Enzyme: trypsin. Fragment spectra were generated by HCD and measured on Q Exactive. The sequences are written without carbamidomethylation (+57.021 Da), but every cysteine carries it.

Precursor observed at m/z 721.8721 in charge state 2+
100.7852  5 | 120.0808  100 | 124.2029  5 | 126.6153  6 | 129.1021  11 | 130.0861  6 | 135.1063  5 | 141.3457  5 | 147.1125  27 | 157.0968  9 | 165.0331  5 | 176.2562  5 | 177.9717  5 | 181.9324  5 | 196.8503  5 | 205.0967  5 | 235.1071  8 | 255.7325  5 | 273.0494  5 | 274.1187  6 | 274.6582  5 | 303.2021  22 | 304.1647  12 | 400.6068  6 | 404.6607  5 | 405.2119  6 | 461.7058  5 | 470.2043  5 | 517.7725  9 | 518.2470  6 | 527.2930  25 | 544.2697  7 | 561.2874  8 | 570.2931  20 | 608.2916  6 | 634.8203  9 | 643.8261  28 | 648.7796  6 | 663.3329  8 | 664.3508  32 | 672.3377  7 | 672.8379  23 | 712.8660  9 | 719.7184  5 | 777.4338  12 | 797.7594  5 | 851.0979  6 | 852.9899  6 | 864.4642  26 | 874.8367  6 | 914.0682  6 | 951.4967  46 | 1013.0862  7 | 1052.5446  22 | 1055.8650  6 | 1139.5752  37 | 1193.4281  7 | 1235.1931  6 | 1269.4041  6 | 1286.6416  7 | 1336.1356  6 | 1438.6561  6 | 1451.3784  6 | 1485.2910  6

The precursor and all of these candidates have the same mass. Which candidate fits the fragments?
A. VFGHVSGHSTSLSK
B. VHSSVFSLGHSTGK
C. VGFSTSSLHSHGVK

Choice C, VGFSTSSLHSHGVK. Matched fragment ions of the b and y series: 5 for A, 2 for B and 15 for C.

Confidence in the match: 0.99
Labelled peaks:
immonium F 120.08
a2 129.10
y1-NH3 130.09
y1 147.11
b2 157.10
GF internal 205.10
FS internal 235.11
y3 303.20
b3 304.16
y10-H2O++ 517.77
y5 527.29
y11-H2O++ 561.29
y11++ 570.29
y12-H2O++ 634.82
y12++ 643.83
y13-H2O++ 663.33
y6 664.35
y13++ 672.34
precursor-H2O++ 712.87
y7 777.43
y8 864.46
y9 951.50
y10 1052.54
y11 1139.58
y12 1286.64